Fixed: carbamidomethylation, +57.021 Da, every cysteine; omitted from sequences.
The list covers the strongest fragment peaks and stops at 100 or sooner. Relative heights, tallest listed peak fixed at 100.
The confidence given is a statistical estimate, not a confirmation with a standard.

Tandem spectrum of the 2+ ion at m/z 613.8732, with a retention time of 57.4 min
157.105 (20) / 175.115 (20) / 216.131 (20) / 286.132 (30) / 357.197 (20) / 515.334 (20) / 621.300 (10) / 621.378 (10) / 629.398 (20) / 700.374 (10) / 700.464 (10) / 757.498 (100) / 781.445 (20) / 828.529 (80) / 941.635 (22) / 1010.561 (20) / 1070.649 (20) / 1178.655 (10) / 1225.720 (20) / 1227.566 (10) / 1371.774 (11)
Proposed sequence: GVELAGSLLLVR
Estimated probability: 0.99
Alternative assignments: n/a
Modified residues: none | Chemical formula: C55H99N15O16 | Mass error: -6.2 ppm | Matched intensity: 60% | Cleavages seen: 6 of 11
Assignments:
157.105 y1-H2O
175.115 y1
286.132 b3
700.464 y6
757.498 y7
828.529 y8
941.635 y9
1070.649 y10

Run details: Cleaved with trypsin.